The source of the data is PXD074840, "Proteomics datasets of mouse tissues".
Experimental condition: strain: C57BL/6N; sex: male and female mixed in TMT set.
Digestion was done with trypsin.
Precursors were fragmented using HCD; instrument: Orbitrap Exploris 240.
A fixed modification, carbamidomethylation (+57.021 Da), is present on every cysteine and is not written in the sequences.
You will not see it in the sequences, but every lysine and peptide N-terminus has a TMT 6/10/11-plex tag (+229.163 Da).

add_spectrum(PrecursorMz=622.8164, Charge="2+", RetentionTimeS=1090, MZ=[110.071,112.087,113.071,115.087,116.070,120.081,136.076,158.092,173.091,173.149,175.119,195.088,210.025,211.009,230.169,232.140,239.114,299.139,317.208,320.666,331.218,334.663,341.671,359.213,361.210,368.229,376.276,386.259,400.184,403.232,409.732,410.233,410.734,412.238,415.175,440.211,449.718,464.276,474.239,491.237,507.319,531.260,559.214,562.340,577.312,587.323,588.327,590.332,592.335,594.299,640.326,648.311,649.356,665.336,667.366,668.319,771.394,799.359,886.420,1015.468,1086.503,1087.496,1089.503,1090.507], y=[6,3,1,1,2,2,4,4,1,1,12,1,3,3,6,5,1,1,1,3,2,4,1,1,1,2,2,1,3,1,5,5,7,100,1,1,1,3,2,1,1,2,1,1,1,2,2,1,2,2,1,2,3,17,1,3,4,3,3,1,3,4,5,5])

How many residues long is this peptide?
Residues: 9.

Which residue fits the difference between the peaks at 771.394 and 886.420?
The interval measures 115.026 and matches aspartate (D), residue mass 115.027.

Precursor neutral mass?
That works out to 1243.618 Da: (m/z − 1.00728) × 2.

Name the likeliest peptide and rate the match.
EDGHMVTAR
Confidence: 0.99

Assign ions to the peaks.
ion	m/z
y1	175.119
intact tag	230.169
H immonium	110.071
b4++	334.663
y1-NH3	158.092
y7	771.394
b4	668.319
b5++	400.184
b5	799.359
R-NH3 immonium	112.087
y8	886.420
b2	474.239
b3	531.260
a1	331.218
b1	359.213
b7-H2O++	491.237
a4	640.326
y5	577.312
b6++	449.718

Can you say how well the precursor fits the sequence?
The error is 0.0 ppm relative to the theoretical m/z of 622.8164.

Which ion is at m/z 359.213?
Peak m/z 359.213 -> b1: the first residue (E), charge 1+.

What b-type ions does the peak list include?
b1, b2, b3, b4, b5 and b6.

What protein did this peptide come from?
Mitochondrial amidoxime reducing component 2 (Mtarc2, Q922Q1), residues 98 to 106.